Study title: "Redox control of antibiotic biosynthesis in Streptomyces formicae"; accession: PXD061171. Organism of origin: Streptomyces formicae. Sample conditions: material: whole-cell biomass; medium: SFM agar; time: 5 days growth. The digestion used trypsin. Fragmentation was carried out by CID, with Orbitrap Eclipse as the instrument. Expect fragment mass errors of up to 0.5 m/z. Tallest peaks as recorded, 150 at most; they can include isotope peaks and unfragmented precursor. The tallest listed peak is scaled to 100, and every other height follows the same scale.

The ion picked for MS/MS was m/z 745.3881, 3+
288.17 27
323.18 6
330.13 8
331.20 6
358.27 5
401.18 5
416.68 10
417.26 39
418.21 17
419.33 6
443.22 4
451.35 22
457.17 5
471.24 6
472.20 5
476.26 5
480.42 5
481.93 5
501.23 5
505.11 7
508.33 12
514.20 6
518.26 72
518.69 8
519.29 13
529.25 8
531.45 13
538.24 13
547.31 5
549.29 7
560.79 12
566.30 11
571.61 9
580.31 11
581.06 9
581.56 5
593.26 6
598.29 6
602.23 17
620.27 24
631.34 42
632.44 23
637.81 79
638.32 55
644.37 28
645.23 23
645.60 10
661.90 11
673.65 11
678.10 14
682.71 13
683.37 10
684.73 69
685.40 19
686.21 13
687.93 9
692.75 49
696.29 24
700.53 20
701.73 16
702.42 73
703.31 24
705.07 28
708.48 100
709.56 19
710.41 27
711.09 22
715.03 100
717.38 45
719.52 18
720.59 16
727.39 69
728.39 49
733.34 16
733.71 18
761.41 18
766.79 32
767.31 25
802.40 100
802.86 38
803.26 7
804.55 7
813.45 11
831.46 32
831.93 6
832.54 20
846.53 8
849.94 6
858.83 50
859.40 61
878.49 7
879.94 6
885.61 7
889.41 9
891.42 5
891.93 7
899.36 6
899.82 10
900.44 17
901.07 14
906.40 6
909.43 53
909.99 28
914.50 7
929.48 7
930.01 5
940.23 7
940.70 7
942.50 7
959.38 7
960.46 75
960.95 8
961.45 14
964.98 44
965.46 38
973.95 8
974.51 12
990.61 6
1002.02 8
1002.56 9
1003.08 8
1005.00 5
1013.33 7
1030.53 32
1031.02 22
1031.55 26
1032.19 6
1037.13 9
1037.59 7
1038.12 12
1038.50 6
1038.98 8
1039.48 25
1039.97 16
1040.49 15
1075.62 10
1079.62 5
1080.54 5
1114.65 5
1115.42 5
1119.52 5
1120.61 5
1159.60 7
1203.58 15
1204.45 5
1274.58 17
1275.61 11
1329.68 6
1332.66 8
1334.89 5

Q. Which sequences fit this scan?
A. (tmtpro)-LLDDAQDQAEEALTELR [very strong, 99%]

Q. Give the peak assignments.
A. 288.17 y2, 417.26 y3, 518.26 y4, 631.34 y5, 702.42 y6, 831.46 y7, 1159.60 y10, 580.31 y10++, 531.45 b2, 761.41 b4, 1075.62 b7, 1203.58 b8, 602.23 b8++, 766.79 b11++, 802.40 b12++, 859.40 b13++, 973.95 b15++, 1030.53 b16++, 501.23 y4-NH3, 685.40 y6-NH3, 813.45 y7-H2O, 964.98 b15-H2O++, 637.81 y11++ or b9++, 960.46 y8 or b6, 1274.58 y11 or b9, 703.31 y6 M+1, 1204.45 b8 M+1

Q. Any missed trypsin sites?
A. No missed sites.

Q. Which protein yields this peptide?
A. histidine kinase (KY5_3157c, A0A291Q9L8), residues 238 to 254.